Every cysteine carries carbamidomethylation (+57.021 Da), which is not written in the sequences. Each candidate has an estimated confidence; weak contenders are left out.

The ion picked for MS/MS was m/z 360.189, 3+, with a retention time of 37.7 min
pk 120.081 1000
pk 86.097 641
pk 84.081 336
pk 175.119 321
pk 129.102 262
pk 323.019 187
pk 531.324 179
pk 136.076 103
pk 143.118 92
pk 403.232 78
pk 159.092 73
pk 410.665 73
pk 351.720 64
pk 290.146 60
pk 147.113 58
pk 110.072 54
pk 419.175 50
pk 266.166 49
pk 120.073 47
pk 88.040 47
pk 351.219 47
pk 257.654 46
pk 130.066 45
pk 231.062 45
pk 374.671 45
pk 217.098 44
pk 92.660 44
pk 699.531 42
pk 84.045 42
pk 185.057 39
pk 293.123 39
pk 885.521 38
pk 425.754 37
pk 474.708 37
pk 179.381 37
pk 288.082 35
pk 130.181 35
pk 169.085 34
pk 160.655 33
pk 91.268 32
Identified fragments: 175.12 (y1); 290.15 (y2); 403.23 (y3); 531.32 (y4); 266.17 (y4^2+); 351.22 (y6^2+); 257.65 (y4-NH3^2+); 231.06 (internal DD); 288.08 (internal DDG); 84.08 (imm K-NH3); 86.10 (imm L/I); 88.04 (imm D); 120.08 (imm F)
Match: FDDGIKLDR
ID confidence: almost certain
Modified residues: none
Calculated mass: 1077.5455 Da
Bonds covered: 5 of 8
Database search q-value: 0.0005
Protein's organism: Homo sapiens
Observed mass: 1077.545 Da

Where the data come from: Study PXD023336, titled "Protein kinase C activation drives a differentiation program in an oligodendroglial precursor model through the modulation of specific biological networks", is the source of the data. The sample was sourced from Homo sapiens. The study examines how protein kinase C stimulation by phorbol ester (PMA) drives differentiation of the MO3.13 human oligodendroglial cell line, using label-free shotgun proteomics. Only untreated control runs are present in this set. Experimental condition: strain: MO3.13 oligodendroglial cell line; material: cells; treatment: untreated control; medium: DMEM high glucose with 10% FBS. enzyme=trypsin. Acquisition details: instrument Q Exactive, fragmentation HCD.